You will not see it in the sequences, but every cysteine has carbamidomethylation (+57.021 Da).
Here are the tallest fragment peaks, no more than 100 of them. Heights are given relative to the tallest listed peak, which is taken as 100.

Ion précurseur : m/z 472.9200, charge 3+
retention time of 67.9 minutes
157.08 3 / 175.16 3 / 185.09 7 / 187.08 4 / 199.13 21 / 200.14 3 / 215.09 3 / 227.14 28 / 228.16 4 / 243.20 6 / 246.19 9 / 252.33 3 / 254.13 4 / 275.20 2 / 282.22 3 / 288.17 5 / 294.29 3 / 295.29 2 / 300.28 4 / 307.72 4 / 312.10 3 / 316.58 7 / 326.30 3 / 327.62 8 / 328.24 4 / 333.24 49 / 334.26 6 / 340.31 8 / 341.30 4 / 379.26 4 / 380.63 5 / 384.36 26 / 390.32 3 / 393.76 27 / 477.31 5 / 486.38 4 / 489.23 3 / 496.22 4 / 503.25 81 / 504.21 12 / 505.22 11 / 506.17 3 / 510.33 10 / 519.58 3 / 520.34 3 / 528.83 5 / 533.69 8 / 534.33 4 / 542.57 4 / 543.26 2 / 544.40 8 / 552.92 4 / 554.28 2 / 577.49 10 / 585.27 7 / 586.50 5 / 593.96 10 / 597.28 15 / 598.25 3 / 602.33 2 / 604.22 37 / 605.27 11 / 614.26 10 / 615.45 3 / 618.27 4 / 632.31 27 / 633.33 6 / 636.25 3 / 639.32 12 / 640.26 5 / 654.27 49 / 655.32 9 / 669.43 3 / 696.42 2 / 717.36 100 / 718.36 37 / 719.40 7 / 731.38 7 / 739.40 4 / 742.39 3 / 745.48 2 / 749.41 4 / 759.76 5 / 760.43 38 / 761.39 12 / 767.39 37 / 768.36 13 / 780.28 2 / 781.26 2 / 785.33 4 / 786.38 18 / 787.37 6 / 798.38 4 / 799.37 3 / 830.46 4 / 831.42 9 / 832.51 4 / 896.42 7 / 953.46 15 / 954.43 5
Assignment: ETVREGLEGISAR (confidence 99%)
Modified residues: none | Molecular formula: C58H101N19O22 | Calculated monoisotopic mass: 1415.7369 Da | Cleavages seen: 7 of 12 | Protein match: Serine protein kinase (prkA, Q6MR70) | Location: 450-462 | Stretches of unproven order: E1-T2, V3-G6, G9-I10
Annotation: y1 175.16 | y2 246.19 | y3 333.24 | y5 503.25 | y6 632.31 | y7 745.48 | y11²⁺ 593.96 | y6-H2O 614.26 | b5-H2O 597.28 | b6-H2O 654.27 | b6-H2O²⁺ 327.62 | b7-H2O 767.39 | b7-H2O²⁺ 384.36 | b9-H2O 953.46 | b10-H2O²⁺ 533.69 | b11-H2O²⁺ 577.49 | y5 iso1 504.21 | y6 iso1 633.33 | b6-H2O iso1 655.32 | b7-H2O iso1 768.36 | b9-H2O iso1 954.43

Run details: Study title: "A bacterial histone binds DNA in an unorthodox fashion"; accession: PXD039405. Experimental condition: organism: Bdellovibrio bacteriovorus; material: cells; extract: sucrose gradient top fraction (soluble cytosolic proteins); method: LTQ Orbitrap Velos, CID, 120 min stepped gradient. The proteins were cleaved with trypsin. Fragmentation method: CID. Fragments were measured at unit resolution, so match them within 0.5 m/z.